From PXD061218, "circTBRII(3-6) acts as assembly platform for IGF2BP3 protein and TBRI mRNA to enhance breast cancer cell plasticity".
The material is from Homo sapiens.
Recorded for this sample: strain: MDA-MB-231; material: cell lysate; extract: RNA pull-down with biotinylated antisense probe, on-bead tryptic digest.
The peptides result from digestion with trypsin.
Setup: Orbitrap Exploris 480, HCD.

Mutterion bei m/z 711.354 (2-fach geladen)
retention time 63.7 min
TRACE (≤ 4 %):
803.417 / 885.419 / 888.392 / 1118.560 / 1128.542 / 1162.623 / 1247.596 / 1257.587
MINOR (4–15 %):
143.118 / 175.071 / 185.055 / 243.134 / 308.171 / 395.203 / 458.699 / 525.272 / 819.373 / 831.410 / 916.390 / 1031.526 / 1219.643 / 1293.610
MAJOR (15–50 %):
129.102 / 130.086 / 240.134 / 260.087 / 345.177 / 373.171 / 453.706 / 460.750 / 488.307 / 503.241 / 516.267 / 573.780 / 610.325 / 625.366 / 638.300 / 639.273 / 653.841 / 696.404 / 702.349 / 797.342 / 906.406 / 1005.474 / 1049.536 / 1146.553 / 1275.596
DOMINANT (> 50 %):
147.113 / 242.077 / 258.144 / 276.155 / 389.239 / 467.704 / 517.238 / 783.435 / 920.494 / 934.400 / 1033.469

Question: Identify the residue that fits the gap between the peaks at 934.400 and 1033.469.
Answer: The spacing comes out at 99.069. That corresponds to valine (V), residue mass 99.068.

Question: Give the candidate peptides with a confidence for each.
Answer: DSGLEHSAHVLEK
How sure: near certain
Lower-ranked matches: none

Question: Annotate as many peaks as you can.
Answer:
- y1-H2O+, 129.102
- y1-NH3+, 130.086
- y1+, 147.113
- a2+, 175.071
- b2-H2O+, 185.055
- b3-H2O+, 242.077
- LE internal, 243.134
- y2-H2O+, 258.144
- b3+, 260.087
- y2+, 276.155
- AHV internal, 308.171
- a4+, 345.177
- b4+, 373.171
- y3+, 389.239
- SAHV internal, 395.203
- b9-H2O++, 458.699
- y8++, 460.750
- b9++, 467.704
- y4+, 488.307
- y9-H2O++, 516.267
- b10++, 517.238
- y9++, 525.272
- b11++, 573.780
- y11++, 610.325
- y5+, 625.366
- b12++, 638.300
- b6+, 639.273
- y12++, 653.841
- y6+, 696.404
- precursor-H2O++, 702.349
- y7+, 783.435
- b8+, 797.342
- a9+, 906.406
- b9-H2O+, 916.390
- y8+, 920.494
- b9+, 934.400
- a10+, 1005.474
- y9-H2O+, 1031.526
- b10+, 1033.469
- y9+, 1049.536
- a11+, 1118.560
- b11-H2O+, 1128.542
- b11+, 1146.553
- y10+, 1162.623
- y11+, 1219.643
- a12+, 1247.596
- b12-H2O+, 1257.587
- b12+, 1275.596

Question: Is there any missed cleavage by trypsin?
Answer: Zero missed sites.

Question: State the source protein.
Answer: Poly [ADP-ribose] polymerase 1 (PARP1, P09874), residues 536 to 548.